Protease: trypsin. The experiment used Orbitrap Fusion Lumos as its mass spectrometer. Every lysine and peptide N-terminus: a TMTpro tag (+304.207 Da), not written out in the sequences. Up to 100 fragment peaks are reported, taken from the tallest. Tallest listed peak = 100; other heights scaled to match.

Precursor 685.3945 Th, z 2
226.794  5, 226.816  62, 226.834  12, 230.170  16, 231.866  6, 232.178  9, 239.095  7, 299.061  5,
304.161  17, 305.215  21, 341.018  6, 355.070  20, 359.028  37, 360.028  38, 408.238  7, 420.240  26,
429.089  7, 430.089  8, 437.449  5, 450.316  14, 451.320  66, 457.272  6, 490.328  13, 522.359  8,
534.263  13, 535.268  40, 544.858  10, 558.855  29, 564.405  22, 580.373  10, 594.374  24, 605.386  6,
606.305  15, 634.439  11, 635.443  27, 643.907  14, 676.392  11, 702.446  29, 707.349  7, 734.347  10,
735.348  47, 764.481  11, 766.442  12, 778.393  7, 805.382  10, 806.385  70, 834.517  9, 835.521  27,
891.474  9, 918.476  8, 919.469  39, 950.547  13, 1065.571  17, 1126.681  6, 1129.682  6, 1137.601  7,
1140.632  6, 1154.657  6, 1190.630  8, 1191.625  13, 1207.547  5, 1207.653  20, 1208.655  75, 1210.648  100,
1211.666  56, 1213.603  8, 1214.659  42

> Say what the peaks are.
y1	451.320
y2	564.405
y3	635.443
y4	764.481
y5	835.521
y6	950.547
b1	420.240
b2	535.268
b3	606.305
b4	735.348
b5	806.385
b6	919.469
a4	707.349
a5	778.393
a6	891.474
p-H2O++	676.392
intact tag	305.215

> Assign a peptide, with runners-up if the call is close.
DDAEALK (high)

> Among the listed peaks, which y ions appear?
y1, y2, y3, y4, y5 and y6.

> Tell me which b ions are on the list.
b1, b2, b3, b4, b5 and b6.

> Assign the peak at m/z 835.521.
Ion y5 is the peak at m/z 835.521: the last 5 residues (AEALK), charge 1+.

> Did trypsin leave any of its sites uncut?
No, none.